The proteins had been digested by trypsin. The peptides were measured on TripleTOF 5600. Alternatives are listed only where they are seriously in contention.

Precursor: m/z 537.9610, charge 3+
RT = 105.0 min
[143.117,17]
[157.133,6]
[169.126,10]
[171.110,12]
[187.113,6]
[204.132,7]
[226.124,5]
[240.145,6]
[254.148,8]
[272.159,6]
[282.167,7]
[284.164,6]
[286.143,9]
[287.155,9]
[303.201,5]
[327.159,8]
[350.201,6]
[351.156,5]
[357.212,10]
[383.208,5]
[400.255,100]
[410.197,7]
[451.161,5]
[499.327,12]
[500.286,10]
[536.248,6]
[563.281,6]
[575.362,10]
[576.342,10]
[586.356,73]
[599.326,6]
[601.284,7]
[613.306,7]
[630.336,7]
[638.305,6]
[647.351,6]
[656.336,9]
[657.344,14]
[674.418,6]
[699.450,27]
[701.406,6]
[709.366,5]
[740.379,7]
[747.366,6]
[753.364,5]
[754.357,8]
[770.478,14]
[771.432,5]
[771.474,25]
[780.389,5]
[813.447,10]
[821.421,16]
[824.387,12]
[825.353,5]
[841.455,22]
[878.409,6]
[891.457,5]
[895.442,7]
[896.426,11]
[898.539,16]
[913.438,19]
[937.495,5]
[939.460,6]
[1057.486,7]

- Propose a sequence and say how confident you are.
  GLDVNNTGAAISVPVGK
Est. probability: 99%
Competing matches: none found

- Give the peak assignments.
  143.117 is a2; 171.110 is b2; 204.132 is y2; 254.148 is internal-PVG; 272.159 is internal-AIS; 286.143 is b3; 303.201 is y3; 400.255 is y4; 499.327 is y5; 500.286 is y11^2; 586.356 is y6; 613.306 is b6; 699.450 is y7; 753.364 is b8-H2O; 770.478 is y8; 824.387 is b9-H2O; 895.442 is b10-H2O; 896.426 is b10-NH3; 898.539 is y10; 913.438 is b10

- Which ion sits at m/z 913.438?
  The identity of the m/z 913.438 peak is b10: the first 10 residues (GLDVNNTGAA), charge 1+.

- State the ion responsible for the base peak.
  The signal at m/z 400.255 corresponds to y4, namely the last 4 residues (PVGK), charge 1+.